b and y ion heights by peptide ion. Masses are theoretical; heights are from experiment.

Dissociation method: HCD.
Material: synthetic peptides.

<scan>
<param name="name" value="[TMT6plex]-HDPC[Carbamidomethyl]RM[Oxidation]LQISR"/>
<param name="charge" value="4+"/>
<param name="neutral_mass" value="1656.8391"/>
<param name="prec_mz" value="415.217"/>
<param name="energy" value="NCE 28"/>
<mz_values>175.119 184.118 188.121 241.632 262.151 290.158 299.152 348.164 367.229 375.235 385.858 392.871 428.544 431.213 448.224 460.261 482.256 503.294 521.742 540.276 578.284 588.802 616.378 642.313 646.316</mz_values>
<intensity_values>12 48 2 91 31 6 3 15 72 70 14 74 22 9 3 15 68 18 11 23 25 100 3 12 5</intensity_values>
<ann>"y1" "b1++" "y3++" "b2++" "y2" "b3++" "b5+++" "b6+++" "b1" "y3" "b7+++" "y9+++" "b8+++" "y10+++" "b5++" "y7++" "b2" "y4" "b6++" "y8++" "b7++" "y9++" "y5" "b8++" "y10++"</ann>
</scan>

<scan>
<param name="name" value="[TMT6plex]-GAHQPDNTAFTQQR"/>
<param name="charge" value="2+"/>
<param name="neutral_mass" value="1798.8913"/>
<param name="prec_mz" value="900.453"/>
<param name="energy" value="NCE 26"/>
<mz_values>175.119 287.192 358.229 431.236 495.288 532.284 623.346 750.389 813.397 835.426 851.437 965.480 1177.560 1305.618 1442.677 1625.787</mz_values>
<intensity_values>18 6 23 4 40 6 100 5 7 49 4 54 98 20 12 9</intensity_values>
<ann>"y1" "b1" "b2" "y3" "b3" "y4" "b4" "y6" "b13++" "b6" "y7" "y8" "y10" "y11" "y12" "b13"</ann>
</scan>

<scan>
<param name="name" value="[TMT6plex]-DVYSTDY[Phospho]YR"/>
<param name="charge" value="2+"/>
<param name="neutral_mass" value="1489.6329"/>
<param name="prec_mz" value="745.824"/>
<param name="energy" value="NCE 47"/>
<mz_values>175.119 338.182 345.197 444.266 581.212 607.329 694.361 696.239 795.409 797.287 884.319 910.436 1047.382 1146.450</mz_values>
<intensity_values>61 9 100 39 27 19 8 3 2 2 3 15 2 4</intensity_values>
<ann>"y1" "y2" "b1" "b2" "y3" "b3" "b4" "y4" "b5" "y5" "y6" "b6" "y7" "y8"</ann>
</scan>

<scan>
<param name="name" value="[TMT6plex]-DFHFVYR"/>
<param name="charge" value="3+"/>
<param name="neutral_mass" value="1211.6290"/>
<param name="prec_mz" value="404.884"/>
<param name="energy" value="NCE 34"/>
<mz_values>175.119 292.663 315.166 338.182 345.197 361.193 388.700 434.727 437.251 492.266 584.319 629.324 721.378</mz_values>
<intensity_values>34 2 29 33 100 22 7 5 65 97 91 22 4</intensity_values>
<ann>"y1" "y4++" "b3++" "y2" "b1" "y5++" "b4++" "y6++" "y3" "b2" "y4" "b3" "y5"</ann>
</scan>

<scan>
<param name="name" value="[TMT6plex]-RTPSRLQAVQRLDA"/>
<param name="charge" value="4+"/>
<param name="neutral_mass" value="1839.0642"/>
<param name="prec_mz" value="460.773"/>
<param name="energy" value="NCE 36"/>
<mz_values>193.639 205.082 244.163 276.506 380.566 413.589 414.256 470.798 474.267 570.346 602.326 619.880 628.857 677.383 701.394 727.907 772.431</mz_values>
<intensity_values>27 16 22 14 10 29 49 51 16 15 100 13 16 61 29 13 22</intensity_values>
<ann>"b1++" "y2" "b2++" "b5+++" "b8+++" "b9+++" "b5++" "b6++" "y4" "b8++" "y5" "b9++" "y11++" "y12++" "y6" "y13++" "y7"</ann>
</scan>

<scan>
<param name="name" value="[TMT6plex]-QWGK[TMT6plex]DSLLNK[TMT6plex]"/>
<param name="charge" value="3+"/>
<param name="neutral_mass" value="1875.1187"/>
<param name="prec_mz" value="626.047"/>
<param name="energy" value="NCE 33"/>
<mz_values>358.229 537.311 759.956 803.519</mz_values>
<intensity_values>33 100 33 33</intensity_values>
<ann>"b1" "b5++" "y9++" "y5"</ann>
</scan>

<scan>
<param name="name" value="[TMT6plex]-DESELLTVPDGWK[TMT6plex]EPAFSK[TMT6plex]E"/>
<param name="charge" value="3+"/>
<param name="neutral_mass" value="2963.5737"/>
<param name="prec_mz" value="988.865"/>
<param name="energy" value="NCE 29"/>
<mz_values>345.197 474.240 690.314 803.398 818.959 907.509 916.482 924.998 965.022 974.533 1017.530 1025.057 1029.543 1116.599 1328.678</mz_values>
<intensity_values>8 8 17 17 100 33 17 58 17 17 17 8 25 17 17</intensity_values>
<ann>"b1" "b2" "b4" "b5" "y10++" "y6" "b6" "y12++" "b13++" "y13++" "b7" "y14++" "b14++" "b8" "b10"</ann>
</scan>

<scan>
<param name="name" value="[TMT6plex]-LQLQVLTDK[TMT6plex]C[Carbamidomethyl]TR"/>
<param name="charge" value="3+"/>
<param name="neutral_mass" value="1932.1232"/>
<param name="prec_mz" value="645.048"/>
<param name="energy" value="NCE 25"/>
<mz_values>175.119 343.254 397.231 454.745 471.313 561.811 584.397 611.345 675.374 712.456 731.916 749.474 795.945 811.524 829.489 880.013 1009.530 1140.683</mz_values>
<intensity_values>8 11 100 3 6 3 6 6 3 8 8 8 17 8 3 17 3 25</intensity_values>
<ann>"y1" "b1" "y4++" "y5++" "b2" "y7++" "b3" "y8++" "y9++" "b4" "y10++" "b9++" "y11++" "b5" "b10++" "b11++" "y6" "b8"</ann>
</scan>

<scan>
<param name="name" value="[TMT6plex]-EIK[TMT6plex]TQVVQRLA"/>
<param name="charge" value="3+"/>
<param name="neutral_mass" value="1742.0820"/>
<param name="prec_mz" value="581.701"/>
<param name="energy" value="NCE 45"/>
<mz_values>203.139 343.221 359.213 415.281 465.805 472.297 487.299 529.834 579.368 586.367 628.903 636.404 685.436 692.945 813.494 914.542 930.602 1058.661 1157.729</mz_values>
<intensity_values>8 1 50 24 20 18 14 100 50 13 18 4 12 20 6 12 1 1 1</intensity_values>
<ann>"y2" "y6++" "b1" "b3++" "b4++" "b2" "y4" "b5++" "b6++" "y5" "b7++" "y9++" "y6" "y10++" "y7" "y8" "b4" "b5" "b6"</ann>
</scan>

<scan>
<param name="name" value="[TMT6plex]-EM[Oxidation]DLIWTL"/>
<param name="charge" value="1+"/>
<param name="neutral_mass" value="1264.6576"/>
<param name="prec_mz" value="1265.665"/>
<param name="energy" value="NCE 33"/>
<mz_values>359.213 419.229 506.248 621.275 734.359 847.443 1033.523 1134.570</mz_values>
<intensity_values>36 2 10 97 100 93 20 10</intensity_values>
<ann>"b1" "y3" "b2" "b3" "b4" "b5" "b6" "b7"</ann>
</scan>

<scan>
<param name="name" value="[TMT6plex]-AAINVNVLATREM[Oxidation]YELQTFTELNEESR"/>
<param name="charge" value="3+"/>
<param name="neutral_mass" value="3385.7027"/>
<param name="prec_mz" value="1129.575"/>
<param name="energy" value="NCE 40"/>
<mz_values>175.119 262.151 301.207 372.244 391.194 485.328 520.236 599.371 634.279 676.914 698.440 741.435 747.363 812.483 876.406 911.551 961.006 977.453 1017.548 1024.635 1081.578 1095.672 1124.522 1196.720 1225.570 1353.628 1466.712 1595.755 1758.818</mz_values>
<intensity_values>48 64 75 100 28 55 11 88 12 14 57 14 43 72 15 45 7 19 5 26 3 16 25 5 21 12 18 6 6</intensity_values>
<ann>"y1" "y2" "b1" "b2" "y3" "b3" "y4" "b4" "y5" "b11++" "b5" "b12++" "y6" "b6" "y7" "b7" "b15++" "y8" "b16++" "b8" "b17++" "b9" "y9" "b10" "y10" "y11" "y12" "y13" "y14"</ann>
</scan>

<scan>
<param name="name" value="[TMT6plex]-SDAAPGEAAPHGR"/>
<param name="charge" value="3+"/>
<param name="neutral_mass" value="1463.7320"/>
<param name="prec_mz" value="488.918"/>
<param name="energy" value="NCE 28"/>
<mz_values>175.119 185.103 232.140 233.630 269.148 304.667 369.199 397.699 432.229 446.225 466.252 481.744 503.266 537.289 574.303 608.326 728.378 737.369 794.390 857.420 891.443 928.457 999.494</mz_values>
<intensity_values>2 4 6 34 8 7 8 2 7 61 81 1 26 19 100 18 6 4 12 8 5 4 3</intensity_values>
<ann>"y1" "y3++" "y2" "y4++" "y5++" "y6++" "y3" "y8++" "b2" "y9++" "y4" "y10++" "b3" "y5" "b4" "y6" "b6" "y7" "y8" "b7" "y9" "b8" "b9"</ann>
</scan>

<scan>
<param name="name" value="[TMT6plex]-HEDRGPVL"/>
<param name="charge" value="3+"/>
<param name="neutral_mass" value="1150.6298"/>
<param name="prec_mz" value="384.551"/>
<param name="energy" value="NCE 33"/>
<mz_values>132.102 184.118 231.170 248.639 306.153 367.229 384.204 412.714 461.241 496.272 510.775 541.346 611.299 656.373 767.400 785.415 921.474</mz_values>
<intensity_values>53 20 3 4 4 27 32 100 52 19 47 2 13 3 1 4 1</intensity_values>
<ann>"y1" "b1++" "y2" "b2++" "b3++" "b1" "b4++" "b5++" "b6++" "b2" "b7++" "y5" "b3" "y6" "b4" "y7" "b6"</ann>
</scan>

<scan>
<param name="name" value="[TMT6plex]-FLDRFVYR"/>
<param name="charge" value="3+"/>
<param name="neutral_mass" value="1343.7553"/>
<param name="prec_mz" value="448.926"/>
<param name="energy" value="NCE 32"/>
<mz_values>175.119 292.663 338.182 370.714 377.239 381.229 428.227 437.251 454.763 484.769 504.297 584.319 585.829 605.350</mz_values>
<intensity_values>38 2 29 100 29 31 3 37 17 11 35 55 35 66</intensity_values>
<ann>"y1" "y4++" "y2" "y5++" "b1" "b4++" "y6++" "y3" "b5++" "y7++" "b6++" "y4" "b7++" "b3"</ann>
</scan>